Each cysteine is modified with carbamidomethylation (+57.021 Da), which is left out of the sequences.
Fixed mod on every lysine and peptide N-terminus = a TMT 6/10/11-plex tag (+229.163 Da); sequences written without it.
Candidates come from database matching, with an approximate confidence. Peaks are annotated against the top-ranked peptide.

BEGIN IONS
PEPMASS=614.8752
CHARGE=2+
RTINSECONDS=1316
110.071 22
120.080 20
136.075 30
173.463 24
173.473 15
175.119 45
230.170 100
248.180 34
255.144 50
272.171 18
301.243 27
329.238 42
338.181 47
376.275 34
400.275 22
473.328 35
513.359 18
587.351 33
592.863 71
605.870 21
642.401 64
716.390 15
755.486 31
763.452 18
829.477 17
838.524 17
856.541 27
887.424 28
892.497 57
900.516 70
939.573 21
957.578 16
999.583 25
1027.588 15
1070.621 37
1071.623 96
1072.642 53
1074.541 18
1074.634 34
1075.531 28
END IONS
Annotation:
mz,ion
175.119,y1 +R
272.171,y2 +P
587.351,y5 +LTT
716.390,y6 +E
829.477,y7 +L
900.516,y8 +A
329.238,b1 +V
400.275,b2 +A
513.359,b3 +L
642.401,b4 +E
755.486,b5 +L
856.541,b6 +T
957.578,b7 +T
255.144,y2-NH3
838.524,b6-H2O
939.573,b7-H2O
301.243,a1
605.870,precursor-H2O++
230.170,cleaved tag
Top hit: VALELTTPR 0.99
PTMs: only the fixed ones
Chemical formula: C52[13C]4H98N13[15N]O16
Calculated mass: 1227.7390 Da
Precursor mass error: -2.5 ppm
Intensity explained: 47%
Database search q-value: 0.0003
Protein match: Uncharacterized protein (CTHT_0040760, G0SA25)
Location: 107-115
Order not shown by the fragments: none

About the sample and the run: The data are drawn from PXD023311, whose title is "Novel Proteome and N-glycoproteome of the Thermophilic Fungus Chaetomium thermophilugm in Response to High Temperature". Source organism: Thermochaetoides thermophila. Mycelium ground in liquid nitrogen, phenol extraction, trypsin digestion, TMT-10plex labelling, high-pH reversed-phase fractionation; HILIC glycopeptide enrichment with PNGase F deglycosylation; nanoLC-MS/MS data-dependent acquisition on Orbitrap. Recorded for this sample: strain: CGMCC 3.17990; material: mycelium; medium: CCM medium; time: 3 days growth; temperature: 30, 50 and 55 °C mixed in one TMT set; fraction: 13. enzyme=trypsin. Fragmentation: HCD; instrument: Q Exactive Plus.